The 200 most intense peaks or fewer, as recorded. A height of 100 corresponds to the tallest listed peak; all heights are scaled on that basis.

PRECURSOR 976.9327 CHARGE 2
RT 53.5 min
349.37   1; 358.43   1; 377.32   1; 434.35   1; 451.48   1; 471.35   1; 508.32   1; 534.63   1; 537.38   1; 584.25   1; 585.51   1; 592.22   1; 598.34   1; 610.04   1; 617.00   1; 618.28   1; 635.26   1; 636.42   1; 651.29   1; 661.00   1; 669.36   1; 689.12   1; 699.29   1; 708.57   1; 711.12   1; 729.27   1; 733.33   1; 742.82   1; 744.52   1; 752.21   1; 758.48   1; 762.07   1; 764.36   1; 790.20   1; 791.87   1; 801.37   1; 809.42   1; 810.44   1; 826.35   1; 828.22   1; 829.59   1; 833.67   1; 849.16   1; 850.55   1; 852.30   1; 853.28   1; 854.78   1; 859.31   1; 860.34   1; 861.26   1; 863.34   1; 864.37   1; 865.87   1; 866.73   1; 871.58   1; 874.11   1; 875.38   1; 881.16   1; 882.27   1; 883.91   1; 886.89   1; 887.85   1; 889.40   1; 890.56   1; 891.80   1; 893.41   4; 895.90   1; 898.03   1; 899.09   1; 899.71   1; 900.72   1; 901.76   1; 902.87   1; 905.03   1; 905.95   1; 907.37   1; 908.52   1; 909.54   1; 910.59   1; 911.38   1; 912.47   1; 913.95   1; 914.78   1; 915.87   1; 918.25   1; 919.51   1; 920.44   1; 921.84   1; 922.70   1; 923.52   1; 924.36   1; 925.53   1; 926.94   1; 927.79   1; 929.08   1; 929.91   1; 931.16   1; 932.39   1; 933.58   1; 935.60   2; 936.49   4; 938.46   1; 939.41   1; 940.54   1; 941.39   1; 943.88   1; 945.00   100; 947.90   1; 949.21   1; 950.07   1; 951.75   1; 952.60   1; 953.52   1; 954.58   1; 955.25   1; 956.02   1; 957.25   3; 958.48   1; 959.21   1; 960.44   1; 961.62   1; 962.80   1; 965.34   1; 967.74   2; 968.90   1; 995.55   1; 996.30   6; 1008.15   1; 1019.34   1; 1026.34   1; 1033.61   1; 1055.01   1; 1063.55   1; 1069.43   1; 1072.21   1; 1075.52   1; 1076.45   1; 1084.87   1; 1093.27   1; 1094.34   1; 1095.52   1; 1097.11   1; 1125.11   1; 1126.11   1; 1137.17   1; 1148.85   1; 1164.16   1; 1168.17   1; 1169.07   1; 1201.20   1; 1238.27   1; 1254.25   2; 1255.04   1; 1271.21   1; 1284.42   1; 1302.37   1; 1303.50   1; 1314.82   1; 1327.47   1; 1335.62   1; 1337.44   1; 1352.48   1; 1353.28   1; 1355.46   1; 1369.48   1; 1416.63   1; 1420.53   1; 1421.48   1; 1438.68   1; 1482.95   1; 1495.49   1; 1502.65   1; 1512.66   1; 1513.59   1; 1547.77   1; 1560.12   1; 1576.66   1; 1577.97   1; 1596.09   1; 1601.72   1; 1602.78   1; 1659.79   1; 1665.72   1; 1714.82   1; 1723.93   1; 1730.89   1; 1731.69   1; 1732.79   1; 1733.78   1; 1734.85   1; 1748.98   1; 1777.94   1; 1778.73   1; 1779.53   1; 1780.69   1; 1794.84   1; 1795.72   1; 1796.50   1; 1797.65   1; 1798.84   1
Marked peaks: 957.25 = y7, 996.30 = b6, 967.74 = prec-H2O++
Top hit: [+229.1629]-FC[+57.0215]NTEDEETM[+15.9949]YLR
Confidence: 0.90
Precursor error: +0.7 ppm; Matched intensity: 6%; Backbone bonds with an ion: 1 of 12; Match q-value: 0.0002; From protein: STING ER exit protein (STEEP1, Q9H5V9); Location: 68-80; Protein's organism: Homo sapiens

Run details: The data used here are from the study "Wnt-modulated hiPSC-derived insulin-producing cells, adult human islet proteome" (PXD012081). The sample was sourced from Homo sapiens. Recorded for this sample: run type: fraction series; material: hiPSC-derived pancreatic endocrine cells and adult pancreatic islets (mixed in TMT pool); extract: basic pH reversed-phase peptide fraction. The proteins had been digested by trypsin. Mass spectrometer Orbitrap Fusion, fragmentation CID. Fragment masses are of low resolution, good to about 0.5 m/z.